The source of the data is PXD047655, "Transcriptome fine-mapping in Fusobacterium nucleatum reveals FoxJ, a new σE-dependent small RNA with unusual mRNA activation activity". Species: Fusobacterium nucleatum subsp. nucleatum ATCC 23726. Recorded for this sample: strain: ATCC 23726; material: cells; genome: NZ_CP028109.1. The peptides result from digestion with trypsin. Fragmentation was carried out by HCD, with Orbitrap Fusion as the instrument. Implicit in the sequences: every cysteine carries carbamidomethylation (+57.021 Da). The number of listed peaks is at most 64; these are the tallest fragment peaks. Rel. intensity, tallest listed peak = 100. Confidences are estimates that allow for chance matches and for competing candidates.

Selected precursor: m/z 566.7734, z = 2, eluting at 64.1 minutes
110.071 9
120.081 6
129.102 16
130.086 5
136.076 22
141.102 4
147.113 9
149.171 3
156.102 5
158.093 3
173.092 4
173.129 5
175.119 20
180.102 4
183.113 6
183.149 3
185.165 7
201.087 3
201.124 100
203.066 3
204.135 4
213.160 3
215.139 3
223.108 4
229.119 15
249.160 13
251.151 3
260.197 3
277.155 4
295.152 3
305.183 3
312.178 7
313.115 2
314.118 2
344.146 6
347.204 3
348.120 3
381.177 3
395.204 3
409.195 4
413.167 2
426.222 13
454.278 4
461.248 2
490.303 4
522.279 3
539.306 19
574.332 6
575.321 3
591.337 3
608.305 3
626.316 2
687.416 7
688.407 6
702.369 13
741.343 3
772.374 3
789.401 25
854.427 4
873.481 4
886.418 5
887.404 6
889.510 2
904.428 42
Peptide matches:
1. DIDSYLNHR, 0.99
Formula: C48H73N15O17; Theoretical neutral mass: 1131.5309 Da; Precursor mass error: +1.2 ppm; Share of listed intensity explained: 67%; Measured neutral mass: 1131.532 Da; Order taken from the database: D1-I2
Peaks accounted for: H immonium 110.071, Y immonium 136.076, y1-NH3 158.093, y1 175.119, a2 201.124, DS internal 203.066, b2 229.119, YL-CO internal 249.160, YL internal 277.155, y2-NH3 295.152, y2 312.178, b3 344.146, y6^2+ 395.204, y3-NH3 409.195, b4-H2O 413.167, y3 426.222, y4-NH3 522.279, y4 539.306, y5 702.369, y6-NH3 772.374, y6 789.401, y7-H2O 886.418, y7-NH3 887.404, y7 904.428